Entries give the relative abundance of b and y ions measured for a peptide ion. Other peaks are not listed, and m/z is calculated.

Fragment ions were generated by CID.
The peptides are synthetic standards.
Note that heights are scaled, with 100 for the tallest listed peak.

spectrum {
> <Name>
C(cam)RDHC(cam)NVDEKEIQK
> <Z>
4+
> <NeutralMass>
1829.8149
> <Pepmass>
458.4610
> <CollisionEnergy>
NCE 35
|mz|Intensity|Annotation|
|---:|---:|---:|
|138.089|1|y2++|
|147.113|2|y1+|
|159.073|1|b2++|
|190.413|1|b4+++|
|194.631|1|y3++|
|258.817|1|y6+++|
|259.153|1|y4++|
|275.171|2|y2+|
|285.116|4|b4++|
|297.159|1|y7+++|
|314.794|1|b7+++|
|317.139|1|b2+|
|323.200|5|y5++|
|330.182|1|y8+++|
|353.136|1|b8+++|
|365.131|3|b5++|
|368.196|1|y9+++|
|388.255|90|y3+|
|396.150|1|b9+++|
|421.540|3|y10+++|
|422.153|10|b6++|
|432.166|4|b3+|
|438.849|1|b10+++|
|445.235|2|y7++|
|467.226|4|y11+++|
|471.687|4|b7++|
|494.769|2|y8++|
|505.568|1|y12+++|
|517.298|11|y4+|
|529.201|100|b8++|
|551.791|4|y9++|
|557.602|1|y13+++|
|562.244|5|b13+++|
|569.225|9|b4+|
|593.722|12|b9++|
|631.806|11|y10++|
|645.393|1|y5+|
|657.769|3|b10++|
|700.335|1|y11++|
|722.291|1|b11++|
|729.256|1|b5+|
|774.436|1|y6+|
|778.833|2|b12++|
|842.862|1|b13++|
|843.298|1|b6+|
|889.463|1|y7+|
|942.367|1|b7+|
|988.531|1|y8+|
|1057.394|1|b8+|
|1186.436|1|b9+|
}

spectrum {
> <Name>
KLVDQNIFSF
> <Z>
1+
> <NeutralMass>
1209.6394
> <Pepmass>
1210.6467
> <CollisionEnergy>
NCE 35
|mz|Intensity|Annotation|
|---:|---:|---:|
|341.255|2|b3+|
|400.187|1|y3+|
|456.282|14|b4+|
|513.271|1|y4+|
|584.340|14|b5+|
|627.314|1|y5+|
|698.383|18|b6+|
|755.372|19|y6+|
|811.467|91|b7+|
|870.399|2|y7+|
|958.536|100|b8+|
|969.468|3|y8+|
|1045.568|90|b9+|
|1082.552|4|y9+|
}

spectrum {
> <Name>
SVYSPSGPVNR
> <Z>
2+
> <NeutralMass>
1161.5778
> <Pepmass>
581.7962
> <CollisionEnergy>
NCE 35
|mz|Intensity|Annotation|
|---:|---:|---:|
|175.119|1|y1+|
|187.108|9|b2+|
|289.162|3|y2+|
|315.172|1|y6++|
|350.171|14|b3+|
|363.698|38|y7++|
|407.214|10|y8++|
|437.203|34|b4+|
|485.283|7|y4+|
|488.746|100|y9++|
|534.256|2|b5+|
|538.280|1|y10++|
|542.305|8|y5+|
|621.288|4|b6+|
|629.337|6|y6+|
|678.309|3|b7+|
|726.389|92|y7+|
|775.362|1|b8+|
|813.421|38|y8+|
|874.430|2|b9+|
|976.485|31|y9+|
|988.473|2|b10+|
}

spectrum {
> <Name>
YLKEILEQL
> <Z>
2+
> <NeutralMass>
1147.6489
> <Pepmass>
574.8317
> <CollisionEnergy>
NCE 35
|mz|Intensity|Annotation|
|---:|---:|---:|
|260.160|15|y2+|
|267.650|1|b4++|
|277.155|13|b2+|
|324.192|1|b5++|
|389.203|12|y3+|
|405.250|4|b3+|
|445.255|10|b7++|
|493.300|2|y8++|
|502.287|30|y4+|
|509.284|100|b8++|
|534.292|7|b4+|
|615.371|2|y5+|
|647.376|32|b5+|
|744.414|7|y6+|
|760.460|36|b6+|
|872.509|31|y7+|
|889.503|38|b7+|
|985.593|1|y8+|
|1017.562|12|b8+|
}

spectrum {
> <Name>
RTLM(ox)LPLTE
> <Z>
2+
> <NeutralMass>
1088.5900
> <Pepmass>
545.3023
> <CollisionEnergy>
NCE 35
|mz|Intensity|Annotation|
|---:|---:|---:|
|249.108|37|y2+|
|258.156|1|b2+|
|316.183|1|b5++|
|362.192|1|y3+|
|364.710|6|b6++|
|371.240|3|b3+|
|421.252|4|b7++|
|459.245|76|y4+|
|471.776|100|b8++|
|518.276|16|b4+|
|572.329|13|y5+|
|631.360|90|b5+|
|719.364|3|y6+|
|728.412|2|b6+|
|832.448|1|y7+|
|841.496|80|b7+|
|933.496|1|y8+|
|942.544|49|b8+|
}

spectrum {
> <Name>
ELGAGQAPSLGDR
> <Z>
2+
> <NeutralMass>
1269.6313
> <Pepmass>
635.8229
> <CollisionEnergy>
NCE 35
|mz|Intensity|Annotation|
|---:|---:|---:|
|243.134|2|b2+|
|290.146|1|y2+|
|300.155|2|b3+|
|322.672|1|y6++|
|347.167|10|y3+|
|358.190|1|y7++|
|371.193|3|b4+|
|422.220|1|y8++|
|428.214|2|b5+|
|450.730|2|y9++|
|460.251|4|y4+|
|486.249|2|y10++|
|514.760|17|y11++|
|547.283|4|y5+|
|556.273|8|b6+|
|571.302|5|y12++|
|627.310|34|b7+|
|644.336|100|y6+|
|715.373|62|y7+|
|724.362|1|b8+|
|811.394|1|b9+|
|843.432|10|y8+|
|900.453|28|y9+|
|924.479|3|b10+|
|971.490|3|y10+|
|981.500|1|b11+|
|1028.512|9|y11+|
|1096.527|2|b12+|
|1141.596|1|y12+|
}

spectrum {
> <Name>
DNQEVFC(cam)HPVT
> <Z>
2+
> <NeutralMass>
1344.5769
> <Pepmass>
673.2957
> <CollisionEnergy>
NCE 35
|mz|Intensity|Annotation|
|---:|---:|---:|
|219.134|1|y2+|
|230.077|3|b2+|
|307.142|1|y5++|
|316.187|4|y3+|
|358.136|5|b3+|
|380.676|1|y6++|
|430.210|3|y7++|
|453.246|15|y4+|
|487.178|10|b4+|
|515.706|3|b8++|
|558.761|13|y9++|
|564.232|7|b9++|
|586.247|27|b5+|
|613.276|100|y5+|
|613.767|100|b10++|
|615.782|58|y10++|
|733.315|7|b6+|
|760.345|60|y6+|
|859.413|22|y7+|
|893.346|8|b7+|
|988.456|12|y8+|
|1030.405|5|b8+|
|1116.514|4|y9+|
|1127.458|1|b9+|
|1226.526|1|b10+|
|1230.557|1|y10+|
}

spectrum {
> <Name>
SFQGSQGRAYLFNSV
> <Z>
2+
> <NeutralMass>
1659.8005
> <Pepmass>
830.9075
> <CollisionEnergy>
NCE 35
|mz|Intensity|Annotation|
|---:|---:|---:|
|235.108|1|b2+|
|319.161|11|y3+|
|363.166|1|b3+|
|420.188|2|b4+|
|460.223|1|b9++|
|466.230|17|y4+|
|485.261|1|y8++|
|507.220|1|b5+|
|579.314|20|y5+|
|598.296|11|b11++|
|621.317|2|y11++|
|635.278|5|b6+|
|649.828|1|y12++|
|671.831|11|b12++|
|692.300|3|b7+|
|713.857|26|y13++|
|728.852|56|b13++|
|742.377|13|y6+|
|772.368|100|b14++|
|787.392|4|y14++|
|813.414|56|y7+|
|848.401|14|b8+|
|919.438|23|b9+|
|969.515|1|y8+|
|1026.537|13|y9+|
|1082.501|62|b10+|
|1154.595|6|y10+|
|1195.585|79|b11+|
|1241.627|3|y11+|
|1298.649|9|y12+|
|1342.654|53|b12+|
|1426.707|1|y13+|
|1456.697|1|b13+|
|1543.729|1|b14+|
}

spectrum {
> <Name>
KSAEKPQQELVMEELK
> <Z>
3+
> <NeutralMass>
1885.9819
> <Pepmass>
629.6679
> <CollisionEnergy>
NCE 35
|mz|Intensity|Annotation|
|---:|---:|---:|
|195.123|1|y3++|
|216.134|1|b2+|
|260.197|6|y2+|
|287.171|1|b3+|
|321.184|1|b6++|
|325.165|1|y5++|
|385.214|3|b7++|
|389.239|3|y3+|
|416.214|3|b4+|
|431.241|1|y7++|
|449.243|1|b8++|
|513.764|2|b9++|
|518.282|3|y4+|
|544.309|5|b5+|
|570.306|5|b10++|
|623.821|24|y10++|
|641.362|1|b6+|
|649.323|6|y5+|
|672.347|4|y11++|
|685.361|3|b12++|
|736.395|5|y12++|
|748.391|11|y6+|
|749.882|7|b13++|
|769.420|15|b7+|
|800.916|5|y13++|
|814.403|20|b14++|
|836.435|19|y14++|
|861.475|9|y7+|
|870.945|10|b15++|
|879.951|100|y15++|
|897.479|1|b8+|
|990.518|4|y8+|
|1026.521|1|b9+|
|1118.576|1|y9+|
|1139.605|1|b10+|
|1238.674|1|b11+|
|1246.635|1|y10+|
|1343.688|5|y11+|
}

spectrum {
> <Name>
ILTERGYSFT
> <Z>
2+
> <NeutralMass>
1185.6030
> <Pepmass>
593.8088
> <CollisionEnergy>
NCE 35
|mz|Intensity|Annotation|
|---:|---:|---:|
|227.175|20|b2+|
|267.134|18|y2+|
|307.187|1|b5++|
|328.223|3|b3+|
|354.166|9|y3+|
|430.201|1|y7++|
|457.266|2|b4+|
|460.745|6|b8++|
|480.725|15|y8++|
|517.229|2|y4+|
|534.280|78|b9++|
|537.267|4|y9++|
|574.251|8|y5+|
|613.367|12|b5+|
|670.388|6|b6+|
|730.352|6|y6+|
|833.452|72|b7+|
|859.394|8|y7+|
|920.484|50|b8+|
|960.442|100|y8+|
|1067.552|33|b9+|
|1073.526|4|y9+|
}

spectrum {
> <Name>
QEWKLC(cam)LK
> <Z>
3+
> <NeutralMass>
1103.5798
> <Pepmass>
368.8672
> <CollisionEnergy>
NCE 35
|mz|Intensity|Annotation|
|---:|---:|---:|
|147.113|4|y1+|
|210.617|2|y3++|
|258.108|4|b2+|
|260.197|9|y2+|
|267.159|27|y4++|
|286.645|1|b4++|
|331.207|86|y5++|
|343.187|1|b5++|
|420.228|28|y3+|
|423.202|1|b6++|
|424.247|100|y6++|
|444.188|1|b3+|
|479.744|27|b7++|
|488.768|7|y7++|
|533.312|18|y4+|
|572.283|1|b4+|
|661.407|1|y5+|
|685.367|1|b5+|
|845.397|1|b6+|
}

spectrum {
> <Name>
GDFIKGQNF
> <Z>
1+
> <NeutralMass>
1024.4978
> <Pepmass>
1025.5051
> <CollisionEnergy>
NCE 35
|mz|Intensity|Annotation|
|---:|---:|---:|
|320.124|16|b3+|
|433.208|33|b4+|
|465.209|5|y4+|
|561.303|12|b5+|
|593.304|78|y5+|
|618.325|33|b6+|
|706.388|19|y6+|
|746.383|91|b7+|
|853.457|100|y7+|
|860.426|97|b8+|
|968.484|1|y8+|
}

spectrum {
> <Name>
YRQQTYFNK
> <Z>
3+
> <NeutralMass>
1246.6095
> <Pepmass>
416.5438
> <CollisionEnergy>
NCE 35
|mz|Intensity|Annotation|
|---:|---:|---:|
|131.081|1|y2++|
|147.113|4|y1+|
|204.616|1|y3++|
|224.619|4|b3++|
|261.156|5|y2+|
|286.147|17|y4++|
|288.648|29|b4++|
|320.172|10|b2+|
|336.671|11|y5++|
|339.172|72|b5++|
|400.701|9|y6++|
|408.224|100|y3+|
|448.230|16|b3+|
|464.730|12|y7++|
|494.238|1|b7++|
|542.780|33|y8++|
|551.259|10|b8++|
|571.287|98|y4+|
|576.289|15|b4+|
|672.335|31|y5+|
|677.337|11|b5+|
|800.394|1|y6+|
|840.400|1|b6+|
}

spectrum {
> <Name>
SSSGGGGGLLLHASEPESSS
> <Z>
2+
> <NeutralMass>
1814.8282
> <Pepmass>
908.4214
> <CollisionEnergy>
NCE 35
|mz|Intensity|Annotation|
|---:|---:|---:|
|262.103|1|b3+|
|280.114|1|y3+|
|376.146|1|b5+|
|409.157|1|y4+|
|433.168|1|b6+|
|490.189|1|b7+|
|506.209|51|y5+|
|512.265|2|b12++|
|522.236|1|y10++|
|547.211|7|b8+|
|578.778|1|y11++|
|591.299|1|b14++|
|635.252|3|y6+|
|635.320|3|y12++|
|655.820|1|b15++|
|660.295|2|b9+|
|663.830|1|y13++|
|692.341|1|y14++|
|704.347|2|b16++|
|720.852|1|y15++|
|722.284|3|y7+|
|749.363|1|y16++|
|768.868|11|b17++|
|773.379|3|b10+|
|777.873|1|y17++|
|793.321|3|y8+|
|812.384|14|b18++|
|821.389|5|y18++|
|855.900|16|b19++|
|864.905|1|y19++|
|886.463|3|b11+|
|930.380|8|y9+|
|1023.522|4|b12+|
|1043.464|9|y10+|
|1094.559|5|b13+|
|1156.548|7|y11+|
|1181.591|8|b14+|
|1269.632|2|y12+|
|1310.634|100|b15+|
|1326.654|3|y13+|
|1383.675|2|y14+|
|1407.686|1|b16+|
|1440.697|2|y15+|
|1497.718|1|y16+|
|1536.729|2|b17+|
|1554.740|1|y17+|
|1623.761|1|b18+|
|1641.771|1|y18+|
|1728.803|1|y19+|
}